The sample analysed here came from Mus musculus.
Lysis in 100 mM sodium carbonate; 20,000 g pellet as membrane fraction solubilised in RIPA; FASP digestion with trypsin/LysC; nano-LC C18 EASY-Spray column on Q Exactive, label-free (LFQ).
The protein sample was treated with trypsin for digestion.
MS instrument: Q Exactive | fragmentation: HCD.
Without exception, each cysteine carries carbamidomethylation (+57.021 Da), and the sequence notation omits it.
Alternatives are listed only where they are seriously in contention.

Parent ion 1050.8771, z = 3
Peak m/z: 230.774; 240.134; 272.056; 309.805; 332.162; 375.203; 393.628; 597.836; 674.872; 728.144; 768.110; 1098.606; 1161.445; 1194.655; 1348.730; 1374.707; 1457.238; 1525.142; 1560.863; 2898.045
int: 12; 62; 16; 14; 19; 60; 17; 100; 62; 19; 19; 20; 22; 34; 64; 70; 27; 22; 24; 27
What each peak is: 1194.655 = y11, 597.836 = y11^2+, 1348.730 = y13, 674.872 = y13^2+, 1374.707 = y26^2+, 240.134 = b3, 332.162 = int. PAY
Likeliest peptide: APAYPLELQGHSEPTPNPGPPVWTGLTPAR, 60%
Precursor neutral mass: 3149.609 Da